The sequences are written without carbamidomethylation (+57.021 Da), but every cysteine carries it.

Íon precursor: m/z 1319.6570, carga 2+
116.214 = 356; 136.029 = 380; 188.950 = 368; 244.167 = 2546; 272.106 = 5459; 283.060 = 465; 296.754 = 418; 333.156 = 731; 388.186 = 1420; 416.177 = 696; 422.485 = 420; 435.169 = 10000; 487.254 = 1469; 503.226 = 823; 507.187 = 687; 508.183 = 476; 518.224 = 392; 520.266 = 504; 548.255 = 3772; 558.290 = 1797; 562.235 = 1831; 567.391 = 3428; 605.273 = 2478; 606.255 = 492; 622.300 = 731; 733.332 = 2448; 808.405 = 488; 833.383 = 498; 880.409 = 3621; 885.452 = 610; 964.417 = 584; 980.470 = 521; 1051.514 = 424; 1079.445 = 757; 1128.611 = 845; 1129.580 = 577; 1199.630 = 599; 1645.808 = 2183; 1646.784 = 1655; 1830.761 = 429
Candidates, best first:
* [Delta:H(2)C(2)]-MNYIGQFLPGYEAPAFMDPLLPK (confidence 90%)
Modified residues: an acetaldehyde adduct on the N-terminus
Monoisotopic mass: 2637.3011 Da
Precursor mass error: -0.6 ppm
Explained intensity: 69%
Backbone bonds with an ion: 11 of 22
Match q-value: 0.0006
From protein: 4-hydroxyphenylpyruvate dioxygenase (HPD, P32754)
Organism: Homo sapiens
Measured neutral mass: 2637.299 Da
Order not fixed by the main ion series: M1-N2, P9-E12, P14-D18, P19-L21, P22-K23
Matched peaks:
116.214 = 356 none; 136.029 = 380 none; 188.950 = 368 none; 244.167 = 2546 y2+; 272.106 = 5459 b2+; 283.060 = 465 none; 296.754 = 418 none; 333.156 = 731 internal-GQF; 388.186 = 1420 none; 416.177 = 696 none; 422.485 = 420 none; 435.169 = 10000 b3+; 487.254 = 1469 none; 503.226 = 823 none; 507.187 = 687 none; 508.183 = 476 none; 518.224 = 392 internal-PGYEA; 520.266 = 504 none; 548.255 = 3772 b4+; 558.290 = 1797 none; 562.235 = 1831 internal-PAFMD; 567.391 = 3428 y5+; 605.273 = 2478 b5+; 606.255 = 492 none; 622.300 = 731 none; 733.332 = 2448 b6+; 808.405 = 488 none; 833.383 = 498 none; 880.409 = 3621 b7+; 885.452 = 610 none; 964.417 = 584 none; 980.470 = 521 none; 1051.514 = 424 none; 1079.445 = 757 none; 1128.611 = 845 y10+; 1129.580 = 577 none; 1199.630 = 599 y11+; 1645.808 = 2183 y15+; 1646.784 = 1655 none; 1830.761 = 429 none

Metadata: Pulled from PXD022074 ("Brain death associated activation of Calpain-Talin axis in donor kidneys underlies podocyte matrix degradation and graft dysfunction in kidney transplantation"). The sample analysed here came from Homo sapiens. Sample conditions: run type: fraction series; material: kidney cortex biopsy, pooled; fraction: gel slice 15. Digestion protease: trypsin. Instrument = Q Exactive HF.